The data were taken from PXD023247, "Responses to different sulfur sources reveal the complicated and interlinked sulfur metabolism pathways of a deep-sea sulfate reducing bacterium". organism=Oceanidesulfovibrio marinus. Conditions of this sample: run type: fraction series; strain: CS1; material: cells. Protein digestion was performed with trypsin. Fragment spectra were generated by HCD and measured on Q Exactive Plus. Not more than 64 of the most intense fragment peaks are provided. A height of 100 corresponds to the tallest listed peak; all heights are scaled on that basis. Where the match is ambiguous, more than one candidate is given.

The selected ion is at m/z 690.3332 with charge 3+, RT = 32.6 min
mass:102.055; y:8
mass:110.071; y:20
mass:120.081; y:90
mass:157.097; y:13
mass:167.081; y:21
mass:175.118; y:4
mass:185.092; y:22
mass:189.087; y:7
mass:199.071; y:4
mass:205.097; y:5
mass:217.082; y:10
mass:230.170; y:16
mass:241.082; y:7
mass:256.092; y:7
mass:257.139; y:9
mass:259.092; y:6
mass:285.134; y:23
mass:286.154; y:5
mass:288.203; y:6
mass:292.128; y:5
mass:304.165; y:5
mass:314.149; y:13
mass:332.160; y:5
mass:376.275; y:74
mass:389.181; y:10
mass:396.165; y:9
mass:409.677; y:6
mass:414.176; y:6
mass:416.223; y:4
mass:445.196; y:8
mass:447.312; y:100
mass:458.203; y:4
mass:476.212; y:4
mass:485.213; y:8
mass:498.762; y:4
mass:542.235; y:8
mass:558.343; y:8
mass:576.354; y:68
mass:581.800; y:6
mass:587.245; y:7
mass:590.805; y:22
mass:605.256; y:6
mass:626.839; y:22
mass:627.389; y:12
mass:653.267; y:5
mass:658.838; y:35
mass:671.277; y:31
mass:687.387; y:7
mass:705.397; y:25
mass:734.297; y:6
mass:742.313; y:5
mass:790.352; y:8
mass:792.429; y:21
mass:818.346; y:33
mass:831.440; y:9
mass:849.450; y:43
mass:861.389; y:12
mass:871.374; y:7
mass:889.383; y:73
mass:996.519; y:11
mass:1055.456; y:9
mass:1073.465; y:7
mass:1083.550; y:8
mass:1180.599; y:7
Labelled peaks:
- y1, 376.28
- y2, 447.31
- y3, 576.35
- y4, 705.40
- y5, 792.43
- y6, 849.45
- y7, 996.52
- y7(2+), 498.76
- y8, 1083.55
- y9, 1180.60
- y9(2+), 590.81
- b2, 285.13
- b3, 414.18
- b4, 485.21
- b5, 542.24
- b6, 671.28
- b7, 818.35
- b7(2+), 409.68
- b8, 889.38
- b8(2+), 445.20
- b10, 1073.47
- y3-18, 558.34
- y4-18, 687.39
- y6-18, 831.44
- y6-18(2+), 416.22
- y9-18(2+), 581.80
- b3-18, 396.17
- b6-18, 653.27
- b8-18, 871.37
- b10-18, 1055.46
- a2, 257.14
- a7, 790.35
- a8, 861.39
- int PS-28, 157.10
- int PS-18, 167.08
- int PS, 185.09
- int SE-28, 189.09
- int SE-18, 199.07
- int FG, 205.10
- int SE, 217.08
- int EE-18, 241.08
- int EE, 259.09
- int SFG, 292.13
- int PSF-18, 314.15
- int PSF, 332.16
- int PSFG, 389.18
- int PSFGS, 476.21
- int PSFGSE, 605.26
- Imm-E, 102.06
- Imm-H, 110.07
- Imm-F, 120.08
- intact tag, 230.17
Putative peptide: HFEAGEFAPSFGSEEAK(tmt)
Certainty: firm
PTMs: a TMT 6/10/11-plex tag on K17
Elemental formula: C91[13C]4H134N21[15N]O30
Share of listed intensity explained: 89%
Bonds covered: 15 of 16
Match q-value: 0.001
From protein: cytochrome-c3 hydrogenase (DQK91_07030, A0A6P1ZIM3)
Residues: 243-259
Organism: Oceanidesulfovibrio marinus
Observed mass: 2067.978 Da
Order not shown by the fragments: H1-F2